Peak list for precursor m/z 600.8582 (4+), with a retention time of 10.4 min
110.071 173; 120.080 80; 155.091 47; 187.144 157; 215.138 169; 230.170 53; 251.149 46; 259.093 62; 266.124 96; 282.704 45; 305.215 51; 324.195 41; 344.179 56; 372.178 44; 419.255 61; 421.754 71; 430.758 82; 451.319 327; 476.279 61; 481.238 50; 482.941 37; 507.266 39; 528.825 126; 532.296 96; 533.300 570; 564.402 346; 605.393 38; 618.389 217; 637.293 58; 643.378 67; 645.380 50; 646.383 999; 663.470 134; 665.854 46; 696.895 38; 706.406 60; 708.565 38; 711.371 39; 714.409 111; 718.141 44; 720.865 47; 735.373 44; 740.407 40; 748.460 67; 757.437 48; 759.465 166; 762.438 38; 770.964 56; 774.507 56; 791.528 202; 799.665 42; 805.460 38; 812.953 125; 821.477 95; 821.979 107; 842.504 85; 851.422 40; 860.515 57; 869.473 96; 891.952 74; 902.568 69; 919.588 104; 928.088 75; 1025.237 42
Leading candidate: (+304.21)-NGGLITLEELHQQVLK(+304.21) - 99%
Formula: C95[13C]14H184N24[15N]4O31; Monoisotopic mass: 2399.4033 Da; Intensity explained: 74%; Organism: Homo sapiens
Peak assignments: [(110.07, "imm(H)"), (187.14, "int(IT-28)"), (215.14, "int(IT)"), (251.15, "int(LH)"), (259.09, "int(EE)"), (266.12, "int(HQ)"), (282.70, "y2(2+)"), (305.22, "intact tag"), (344.18, "int(TLE)"), (372.18, "int(LEE)"), (419.26, "b1"), (451.32, "y1"), (476.28, "b2"), (507.27, "int(LHQQ)"), (528.83, "y6(2+)"), (533.30, "b3"), (564.40, "y2"), (618.39, "a4"), (646.38, "b4"), (663.47, "y3"), (714.41, "y9(2+)"), (759.47, "b5"), (762.44, "y10-17(2+)"), (774.51, "y4-17"), (791.53, "y4"), (821.48, "y11(2+)"), (821.98, "y11(2+) 13C"), (842.50, "b6-18"), (860.52, "b6"), (869.47, "b13(2+)"), (902.57, "y5-17"), (919.59, "y5")]

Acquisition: Species of origin: Homo sapiens. The sample: run type: fraction series; material: spinal cord tissue; extract: high-pH reversed-phase peptide fraction; fraction: 05. Proteins were cut into peptides with trypsin. Tandem mass spectra were obtained on Orbitrap Astral by means of HCD fragmentation.